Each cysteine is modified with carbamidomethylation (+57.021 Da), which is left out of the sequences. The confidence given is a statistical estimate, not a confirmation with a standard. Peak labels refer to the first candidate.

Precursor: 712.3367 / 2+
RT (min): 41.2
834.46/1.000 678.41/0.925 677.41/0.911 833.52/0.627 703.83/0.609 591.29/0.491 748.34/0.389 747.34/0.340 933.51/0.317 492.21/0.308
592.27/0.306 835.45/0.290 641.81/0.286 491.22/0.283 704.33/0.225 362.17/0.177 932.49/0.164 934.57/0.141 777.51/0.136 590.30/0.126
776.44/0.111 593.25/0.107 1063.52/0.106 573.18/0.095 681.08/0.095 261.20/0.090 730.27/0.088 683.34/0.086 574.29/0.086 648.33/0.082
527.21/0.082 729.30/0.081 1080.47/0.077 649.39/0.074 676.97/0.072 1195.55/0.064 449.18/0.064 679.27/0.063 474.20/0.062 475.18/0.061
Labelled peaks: y3 +GGK at 261.20, y4 +T at 362.17, y5 +E at 491.22, y6 +V at 590.30, y7 +S at 677.41, y8 +V at 776.44, y9 +G at 833.52, y10 +V at 932.49, y14++ at 676.97, b5 at 492.21, b6 +V at 591.29, b7 +G at 648.33, b8 +V at 747.34, b9 +S at 834.46, b10 +V at 933.51, b5-H2O at 474.20, b6-H2O at 573.18, b8-H2O at 729.30, precursor-H2O++ at 703.83, b9 M+1 at 835.45, b10 M+1 at 934.57
Peptide: AASDM(+15.99)VGVSVETGGK [0.99]
Chemical formula: C57H98N16O24S
Calculated monoisotopic mass: 1422.6661 Da
Error: -5.1 ppm
Matched intensity: 66%
Bond coverage: 9 of 14
Protein match: Chloroplast light harvesting protein (AB1Y20_023209, A0AB34JGA7)
Residues whose order the peaks leave open: A2-M5, G13-K15

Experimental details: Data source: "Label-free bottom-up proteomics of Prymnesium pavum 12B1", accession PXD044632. In terms of species, the sample is from Prymnesium parvum. Recorded for this sample: strain: 12B1; material: lyophilized cell pellet; extract: tryptic peptides (urea/SDS lysate). Cleaved with trypsin. Instrument used: Orbitrap Fusion. Fragmentation used: CID. Fragment m/z values are accurate only to about 0.5.